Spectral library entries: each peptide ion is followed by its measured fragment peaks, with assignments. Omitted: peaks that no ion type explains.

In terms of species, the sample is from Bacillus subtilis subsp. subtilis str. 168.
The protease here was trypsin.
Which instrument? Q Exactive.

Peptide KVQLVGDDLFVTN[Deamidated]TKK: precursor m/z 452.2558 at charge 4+
(120.081 100%) "Imm-F"
(129.103 76%) "y1-H2O"
(130.087 14%) "y1-NH3"
(147.113 38%) "y1"
(173.056 20%) "internal GD"
(201.123 32%) "internal VT"
(212.139 9%) "internal TK-H2O"
(214.157 8%) "internal QL-CO"
(228.133 13%) "internal VQ"
(230.151 8%) "internal TK"
(231.062 12%) "internal DD"
(242.150 26%) "internal QL"
(275.207 8%) "y2"
(288.083 54%) "internal GDD"
(296.668 11%) "y5++"
(338.218 21%) "b3-H2O"
(356.227 33%) "b3"
(376.255 43%) "y3"
(441.319 17%) "a4"
(469.313 69%) "b4"
(491.284 24%) "y4"
(592.328 43%) "y5"
(691.398 30%) "y6"
(838.460 22%) "y7"
Estimated confidence: almost certain

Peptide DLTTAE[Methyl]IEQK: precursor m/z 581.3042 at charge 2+
(129.102 30%) "y1-H2O"
(130.086 11%) "y1-NH3"
(145.098 1%) "internal TA-CO"
(147.113 12%) "y1"
(173.093 2%) "internal TA"
(175.107 6%) "internal TT-CO"
(185.092 11%) "internal TT-H2O"
(187.108 2%) "internal AE[Methyl]-CO"
(201.123 100%) "a2"
(203.103 4%) "internal TT"
(215.103 4%) "internal AE[Methyl]"
(215.139 3%) "internal LT"
(229.118 25%) "b2"
(243.135 4%) "internal IE"
(257.161 7%) "y2-H2O"
(258.144 13%) "y2-NH3"
(275.171 11%) "y2"
(298.140 1%) "internal TAE[Methyl]-H2O"
(312.156 7%) "b3-H2O"
(316.150 6%) "internal TAE[Methyl]"
(330.165 4%) "b3"
(371.194 2%) "internal IEQ"
(386.202 12%) "y3-H2O"
(404.214 8%) "y3"
(413.203 2%) "b4-H2O"
(417.197 5%) "internal TTAE[Methyl]"
(429.236 2%) "internal TAE[Methyl]I"
(484.243 1%) "b5-H2O"
(517.299 9%) "y4"
(660.355 8%) "y5"
(731.395 19%) "y6"
(832.441 14%) "y7"
(933.489 17%) "y8"
Estimated confidence: highly likely